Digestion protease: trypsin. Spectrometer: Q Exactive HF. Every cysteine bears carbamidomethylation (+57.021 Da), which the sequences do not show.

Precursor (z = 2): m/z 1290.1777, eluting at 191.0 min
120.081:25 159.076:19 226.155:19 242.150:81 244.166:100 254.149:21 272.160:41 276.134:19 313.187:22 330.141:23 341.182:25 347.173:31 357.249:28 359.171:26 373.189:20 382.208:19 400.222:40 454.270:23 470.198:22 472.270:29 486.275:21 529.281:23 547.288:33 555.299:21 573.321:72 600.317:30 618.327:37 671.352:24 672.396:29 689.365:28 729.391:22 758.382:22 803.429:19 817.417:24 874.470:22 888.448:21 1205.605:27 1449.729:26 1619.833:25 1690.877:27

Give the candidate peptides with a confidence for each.
SALQFAASIAGLMITTEAMVTDLPK
Posterior probability: 0.99

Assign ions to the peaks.
120.081 (imm F); 159.076 (b2+); 226.155 (y2-H2O+); 242.150 (LQ internal); 244.166 (y2+); 254.149 (b3-H2O+); 272.160 (b3+); 276.134 (QF internal); 313.187 (ALQ internal); 347.173 (QFA internal); 357.249 (y3+); 373.189 (AGLM internal); 382.208 (b4-H2O+); 400.222 (b4+); 454.270 (y4-H2O+); 472.270 (y4+); 529.281 (b5-H2O+); 547.288 (b5+); 573.321 (y5+); 600.317 (b6-H2O+); 618.327 (b6+); 671.352 (b7-H2O+); 672.396 (y6+); 689.365 (b7+); 758.382 (b8-H2O+); 803.429 (y7+); 874.470 (y8+); 1205.605 (y11+); 1449.729 (y13+); 1619.833 (y15+); 1690.877 (y16+)

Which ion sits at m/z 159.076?
Assignment for m/z 159.076: b2+, i.e. the first 2 residues (SA), charge 1+.

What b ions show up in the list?
b2, b3, b4, b5, b6 and b7.

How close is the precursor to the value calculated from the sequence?
The m/z calculates to 1290.1766, so the error is +0.9 ppm.

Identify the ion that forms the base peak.
m/z 244.166 is identified as y2+, representing the last 2 residues (PK), charge 1+.